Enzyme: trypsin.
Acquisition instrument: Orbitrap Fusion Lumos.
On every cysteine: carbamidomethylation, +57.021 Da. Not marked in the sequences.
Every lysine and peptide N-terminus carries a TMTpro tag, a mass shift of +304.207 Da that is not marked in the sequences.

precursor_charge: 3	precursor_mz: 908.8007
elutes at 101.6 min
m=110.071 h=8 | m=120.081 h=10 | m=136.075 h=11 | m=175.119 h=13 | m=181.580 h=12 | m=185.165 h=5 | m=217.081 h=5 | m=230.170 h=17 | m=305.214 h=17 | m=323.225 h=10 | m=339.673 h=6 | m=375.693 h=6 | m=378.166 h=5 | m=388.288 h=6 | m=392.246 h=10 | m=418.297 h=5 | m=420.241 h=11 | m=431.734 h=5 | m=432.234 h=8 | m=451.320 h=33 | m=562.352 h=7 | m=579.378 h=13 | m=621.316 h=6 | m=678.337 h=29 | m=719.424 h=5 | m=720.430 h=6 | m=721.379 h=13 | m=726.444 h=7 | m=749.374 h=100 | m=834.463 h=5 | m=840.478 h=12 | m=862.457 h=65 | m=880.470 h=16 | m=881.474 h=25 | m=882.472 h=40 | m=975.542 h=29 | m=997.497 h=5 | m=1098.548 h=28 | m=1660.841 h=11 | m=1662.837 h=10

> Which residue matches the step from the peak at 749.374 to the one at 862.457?
Gap: 113.083 | Match: leucine or isoleucine (L/I) | Residue mass: 113.084

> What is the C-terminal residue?
That is lysine (K).

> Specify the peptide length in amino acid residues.
19 residues in total.

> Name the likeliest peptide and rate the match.
DSNGAILVYDVTDEDSFQK - 99%

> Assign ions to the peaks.
120.081 immonium F, 136.075 immonium Y, 217.081 int TD, 305.214 cleaved tag, 378.166 int VYD, 392.246 a1, 420.241 b1, 451.320 y1, 562.352 y2-NH3, 579.378 y2, 621.316 b3, 678.337 b4, 721.379 a5, 726.444 y3, 749.374 b5, 834.463 a6, 862.457 b6, 975.542 b7

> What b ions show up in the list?
b1, b3, b4, b5, b6 and b7.